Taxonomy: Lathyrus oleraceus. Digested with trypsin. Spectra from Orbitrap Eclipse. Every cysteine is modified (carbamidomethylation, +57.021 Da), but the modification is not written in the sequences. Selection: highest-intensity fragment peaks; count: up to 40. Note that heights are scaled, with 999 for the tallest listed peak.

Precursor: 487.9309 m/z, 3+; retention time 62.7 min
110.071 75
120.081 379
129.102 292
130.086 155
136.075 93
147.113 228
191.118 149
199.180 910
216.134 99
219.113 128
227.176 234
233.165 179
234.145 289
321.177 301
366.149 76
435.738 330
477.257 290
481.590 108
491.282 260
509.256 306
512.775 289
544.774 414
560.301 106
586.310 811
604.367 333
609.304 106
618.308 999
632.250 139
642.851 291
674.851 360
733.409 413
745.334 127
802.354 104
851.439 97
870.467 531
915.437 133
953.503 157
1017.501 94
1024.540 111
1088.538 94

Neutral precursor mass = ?
Neutral mass: 1460.771 Da; formula: (m/z − 1.00728) × 3.

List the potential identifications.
{"ILFAM[+15.9949]HELGLSSK": 0.99}

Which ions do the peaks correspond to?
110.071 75 H immonium
120.081 379 F immonium
129.102 292 y1-H2O
130.086 155 y1-NH3
136.075 93 ?
147.113 228 y1
191.118 149 int FA-CO
199.180 910 a2
216.134 99 y2-H2O
219.113 128 int FA
227.176 234 b2
233.165 179 ?
234.145 289 y2
321.177 301 y3
366.149 76 int FAM[+15.9949]
435.738 330 y8^2+
477.257 290 y9-CH4SO^2+
481.590 108 ?
491.282 260 y5
509.256 306 y9^2+
512.775 289 y10-CH4SO^2+
544.774 414 y10^2+
560.301 106 ?
586.310 811 y11-CH4SO^2+
604.367 333 y6
609.304 106 y11-H2O^2+
618.308 999 y11^2+
632.250 139 ?
642.851 291 y12-CH4SO^2+
674.851 360 y12^2+
733.409 413 y7
745.334 127 ?
802.354 104 ?
851.439 97 ?
870.467 531 y8
915.437 133 ?
953.503 157 y9-CH4SO
1017.501 94 y9
1024.540 111 y10-CH4SO
1088.538 94 y10

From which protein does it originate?
DNA gyrase subunit A, chloroplastic/mitochondrial (KIW84_061240, A0A9D4W3W8, Pisum sativum), residues 138 to 150 (shared; other genes: 1).

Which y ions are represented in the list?
y1, y2, y3, y5, y6, y7, y8, y9, y10, y11 and y12.

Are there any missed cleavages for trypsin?
Missed sites: 0.